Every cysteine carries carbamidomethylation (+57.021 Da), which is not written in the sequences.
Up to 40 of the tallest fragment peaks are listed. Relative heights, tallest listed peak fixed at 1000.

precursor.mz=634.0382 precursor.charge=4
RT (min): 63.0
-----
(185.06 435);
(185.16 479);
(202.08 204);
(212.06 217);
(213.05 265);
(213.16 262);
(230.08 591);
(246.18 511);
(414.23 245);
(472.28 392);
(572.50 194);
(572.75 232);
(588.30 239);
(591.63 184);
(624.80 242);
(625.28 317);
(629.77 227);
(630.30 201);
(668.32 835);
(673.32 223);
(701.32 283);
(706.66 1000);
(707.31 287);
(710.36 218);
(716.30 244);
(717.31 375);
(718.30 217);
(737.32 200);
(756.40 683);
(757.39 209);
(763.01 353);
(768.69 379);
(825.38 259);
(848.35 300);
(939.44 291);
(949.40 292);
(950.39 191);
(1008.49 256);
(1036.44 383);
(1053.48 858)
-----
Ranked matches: {"DNWDDDDDEKKEEAEVKPEVK": "90%"}
Modifications: none | Molecular formula: C106H161N27O45 | Theoretical neutral mass: 2532.1140 Da | From protein: Eukaryotic translation initiation factor 3 subunit J (EIF3J, O75822) | Residues: 50-70 | Measured neutral mass: 2532.124 Da
Interpreted peaks: a2 = 202.08; b2-H2O = 212.06; b2-NH3 = 213.05; b2 = 230.08; y2 = 246.18; y4 = 472.28; y15 3+ = 591.63; precursor-NH3 4+ = 629.77; y17 3+ = 668.32; y18 3+ = 706.66; y19 3+ = 768.69

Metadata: The material is from Homo sapiens. The sample: material: cell lysate tryptic digest; method: 1D RP UHPLC-MS/MS, 360 min gradient. Proteins were proteolysed with trypsin. Precursor fragmentation: HCD.